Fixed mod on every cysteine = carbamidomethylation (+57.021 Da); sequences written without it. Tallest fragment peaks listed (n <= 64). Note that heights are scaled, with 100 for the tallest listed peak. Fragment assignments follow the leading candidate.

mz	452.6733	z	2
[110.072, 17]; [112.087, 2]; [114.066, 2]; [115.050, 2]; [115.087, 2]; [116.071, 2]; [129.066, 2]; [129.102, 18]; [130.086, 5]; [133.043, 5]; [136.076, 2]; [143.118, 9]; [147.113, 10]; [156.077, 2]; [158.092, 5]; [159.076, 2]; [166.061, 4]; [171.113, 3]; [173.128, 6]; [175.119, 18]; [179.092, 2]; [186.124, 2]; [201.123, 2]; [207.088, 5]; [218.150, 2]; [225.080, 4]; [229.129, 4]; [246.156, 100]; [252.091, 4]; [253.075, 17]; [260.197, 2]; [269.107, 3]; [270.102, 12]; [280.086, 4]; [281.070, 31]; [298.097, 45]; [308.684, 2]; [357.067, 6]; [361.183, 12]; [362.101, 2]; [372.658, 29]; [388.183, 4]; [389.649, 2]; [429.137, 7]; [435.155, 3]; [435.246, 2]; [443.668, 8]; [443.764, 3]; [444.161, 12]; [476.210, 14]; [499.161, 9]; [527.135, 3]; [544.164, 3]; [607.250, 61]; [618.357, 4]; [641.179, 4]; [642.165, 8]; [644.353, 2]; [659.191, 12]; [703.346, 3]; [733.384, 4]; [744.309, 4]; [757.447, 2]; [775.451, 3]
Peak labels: y1 +R = 175.119; y2 +A = 246.156; y3 +D = 361.183; y4 +D = 476.210; y5 +M = 607.250; y6 +H = 744.309; y6++ = 372.658; b2 +CH = 298.097; b3 +M = 429.137; b4 +D = 544.164; b5 +D = 659.191; y1-NH3 = 158.092; y2-NH3 = 229.129; b2-H2O = 280.086; b5-H2O = 641.179; a1 = 133.043; a2 = 270.102; precursor-H2O++ = 443.668; precursor-NH3++ = 444.161; int. HM = 269.107; int. MDD = 362.101; int. HMDD = 499.161; immonium H = 110.072; immonium R-NH3 = 112.087
Proposed peptides:
1) CHMDDAR	99%
Elemental formula: C33H53N13O13S2; Calculated mass: 903.3327 Da; Error: -0.7 ppm; Intensity explained: 67%; Cleavages seen: 6 of 6; Source protein: homocitrate synthase (A0A0F7SHU4); Taxon: Phaffia rhodozyma; Precursor neutral mass: 903.332 Da

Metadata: This sample is of Phaffia rhodozyma origin. Sample conditions: strain: CBS 6938; material: cells; time: 12 h culture; extract: K-ε-GG ubiquitin remnant peptide enrichment. The protein sample was treated with trypsin for digestion. The instrument in this experiment was Q Exactive HF-X; ions were fragmented by HCD.